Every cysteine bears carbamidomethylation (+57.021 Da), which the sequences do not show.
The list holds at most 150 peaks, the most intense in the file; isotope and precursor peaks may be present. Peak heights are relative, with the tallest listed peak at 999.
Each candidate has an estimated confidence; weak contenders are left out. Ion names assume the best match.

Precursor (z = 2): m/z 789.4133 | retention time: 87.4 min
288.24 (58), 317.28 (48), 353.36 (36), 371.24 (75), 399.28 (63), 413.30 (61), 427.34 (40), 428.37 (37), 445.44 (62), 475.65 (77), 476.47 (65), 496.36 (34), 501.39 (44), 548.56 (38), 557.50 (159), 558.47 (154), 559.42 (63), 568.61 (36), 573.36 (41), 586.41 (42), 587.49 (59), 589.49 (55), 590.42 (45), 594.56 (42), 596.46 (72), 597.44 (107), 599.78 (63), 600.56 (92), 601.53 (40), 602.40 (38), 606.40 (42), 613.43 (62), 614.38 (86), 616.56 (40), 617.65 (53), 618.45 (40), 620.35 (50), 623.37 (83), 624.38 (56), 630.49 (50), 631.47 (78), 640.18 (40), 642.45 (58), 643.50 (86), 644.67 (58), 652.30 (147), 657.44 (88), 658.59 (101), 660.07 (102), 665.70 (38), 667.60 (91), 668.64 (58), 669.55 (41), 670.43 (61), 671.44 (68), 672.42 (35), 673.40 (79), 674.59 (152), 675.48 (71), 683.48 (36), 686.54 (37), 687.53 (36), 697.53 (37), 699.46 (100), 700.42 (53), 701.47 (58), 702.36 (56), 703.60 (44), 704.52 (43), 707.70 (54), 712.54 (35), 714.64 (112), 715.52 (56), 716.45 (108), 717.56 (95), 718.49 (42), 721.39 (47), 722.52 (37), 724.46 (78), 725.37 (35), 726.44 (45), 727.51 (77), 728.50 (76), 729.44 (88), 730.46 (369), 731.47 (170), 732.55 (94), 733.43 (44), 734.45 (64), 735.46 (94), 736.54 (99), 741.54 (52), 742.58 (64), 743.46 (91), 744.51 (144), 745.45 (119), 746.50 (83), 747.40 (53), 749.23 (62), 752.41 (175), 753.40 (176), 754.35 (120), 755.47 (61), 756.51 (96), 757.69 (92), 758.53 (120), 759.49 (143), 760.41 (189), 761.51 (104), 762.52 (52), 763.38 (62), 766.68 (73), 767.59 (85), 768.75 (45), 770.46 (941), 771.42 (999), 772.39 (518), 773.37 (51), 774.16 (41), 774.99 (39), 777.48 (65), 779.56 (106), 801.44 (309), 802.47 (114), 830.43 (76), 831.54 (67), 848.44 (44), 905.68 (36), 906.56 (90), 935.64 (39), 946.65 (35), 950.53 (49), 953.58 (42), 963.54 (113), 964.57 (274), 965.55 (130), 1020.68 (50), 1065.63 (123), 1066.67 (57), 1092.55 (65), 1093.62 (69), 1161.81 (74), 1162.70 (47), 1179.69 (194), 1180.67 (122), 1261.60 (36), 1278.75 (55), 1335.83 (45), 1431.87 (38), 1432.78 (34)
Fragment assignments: 317.28 y(2) +K[Acetyl]K, 445.44 y(3) +Q, 558.47 y(4) +L, 673.40 y(5) +D, 730.46 y(6) +G, 801.44 y(7) +A, 964.57 y(8) +Y, 1065.63 y(9) +T, 1179.69 y(10) +N, 1278.75 y(11) +V, 399.28 b(4), 614.38 b(6) +NT, 777.48 b(7) +Y, 848.44 b(8) +A, 1431.87 b(13), 716.45 b(13)++, 427.34 y(3)-H2O, 946.65 y(8)-H2O, 496.36 b(5)-NH3, 596.46 b(6)-H2O, 597.44 b(6)-NH3, 759.49 b(7)-H2O, 760.41 b(7)-NH3, 830.43 b(8)-H2O, 371.24 a(4), 586.41 a(6), 559.42 y(4) 13C, 731.47 y(6) 13C, 761.51 b(7)-NH3 13C, 802.47 y(7) 13C, 965.55 y(8) 13C, 1066.67 y(9) 13C, 1180.67 y(10) 13C, 1432.78 b(13) 13C
Suggested sequence: LGEVNTYAGDLQK[Acetyl]K (fairly high)
Modified residues: acetylation on K13 | Calculated mass: 1576.8097 Da | Error: +1.5 ppm | Share of listed intensity explained: 27% | Bonds covered: 11 of 13 | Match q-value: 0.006 | Organism: Homo sapiens

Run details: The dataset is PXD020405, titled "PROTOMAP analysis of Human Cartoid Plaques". Species of origin: Homo sapiens. Sample conditions: material: carotid atherosclerotic plaque tissue; clinical group: carotid atherosclerosis; method: SDS-PAGE in-gel tryptic digest, label-free LC-MS/MS; fraction: gel band 13. The peptides come from proteins digested with trypsin. Ions fragmented via CID. Fragment masses are of low resolution, good to about 0.5 m/z.